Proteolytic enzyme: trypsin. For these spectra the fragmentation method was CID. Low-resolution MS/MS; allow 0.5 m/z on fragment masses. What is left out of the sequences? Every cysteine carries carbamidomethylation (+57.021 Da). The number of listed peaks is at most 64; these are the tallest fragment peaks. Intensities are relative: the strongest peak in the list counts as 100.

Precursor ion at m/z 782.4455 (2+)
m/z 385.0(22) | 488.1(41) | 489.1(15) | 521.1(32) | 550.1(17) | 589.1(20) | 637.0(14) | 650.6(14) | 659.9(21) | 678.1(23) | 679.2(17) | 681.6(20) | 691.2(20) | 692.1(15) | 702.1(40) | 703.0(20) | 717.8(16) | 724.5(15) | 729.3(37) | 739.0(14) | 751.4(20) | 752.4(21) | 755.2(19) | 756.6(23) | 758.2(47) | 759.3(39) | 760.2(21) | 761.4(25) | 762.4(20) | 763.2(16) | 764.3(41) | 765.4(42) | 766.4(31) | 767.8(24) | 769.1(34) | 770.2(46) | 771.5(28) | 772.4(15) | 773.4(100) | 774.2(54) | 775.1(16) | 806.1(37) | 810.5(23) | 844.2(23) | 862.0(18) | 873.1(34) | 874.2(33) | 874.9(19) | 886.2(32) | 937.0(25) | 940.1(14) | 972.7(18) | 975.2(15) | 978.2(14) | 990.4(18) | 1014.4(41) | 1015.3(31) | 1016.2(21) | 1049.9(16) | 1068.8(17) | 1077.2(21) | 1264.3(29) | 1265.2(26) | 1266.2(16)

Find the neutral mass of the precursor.
That works out to 1562.876 Da: (m/z − 1.00728) × 2.

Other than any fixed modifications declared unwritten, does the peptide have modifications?
The answer is no.

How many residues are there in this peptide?
Number of residues: 15.

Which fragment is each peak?
488.1 = y4, 702.1 = y6, 886.2 = y8, 1014.4 = y10, 550.1 = b5, 678.1 = b7, 975.2 = b10, 844.2 = b9-H2O, 589.1 = y5 or b6-H2O, 489.1 = y4 iso1, 703.0 = y6 iso1, 1015.3 = y10 iso1

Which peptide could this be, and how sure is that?
MATFVGAIAITDLIK [99%]

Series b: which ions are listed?
b5, b7 and b10.

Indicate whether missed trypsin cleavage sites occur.
Missed sites: 0.

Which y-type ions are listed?
y4, y6, y8 and y10.